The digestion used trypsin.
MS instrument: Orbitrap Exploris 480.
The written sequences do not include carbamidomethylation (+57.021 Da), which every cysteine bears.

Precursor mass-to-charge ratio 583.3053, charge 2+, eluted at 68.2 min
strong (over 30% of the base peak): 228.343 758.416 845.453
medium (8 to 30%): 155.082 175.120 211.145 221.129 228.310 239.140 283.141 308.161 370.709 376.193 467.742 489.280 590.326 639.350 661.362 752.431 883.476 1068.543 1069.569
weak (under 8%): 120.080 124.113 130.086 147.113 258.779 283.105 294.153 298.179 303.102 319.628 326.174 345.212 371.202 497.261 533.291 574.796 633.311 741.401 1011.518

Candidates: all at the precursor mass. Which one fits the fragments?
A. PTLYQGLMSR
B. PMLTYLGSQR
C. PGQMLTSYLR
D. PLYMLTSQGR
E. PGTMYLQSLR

Final answer: C, PGQMLTSYLR.

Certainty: 99%
Matched peaks: y1 +R at 175.120, y5 at 639.350, y6 +L at 752.431, y7 +M at 883.476, y9 +GQ at 1068.543, b2 +PG at 155.082, b3 +Q at 283.141, y8-18(2+) at 497.261, parent-17(2+) at 574.796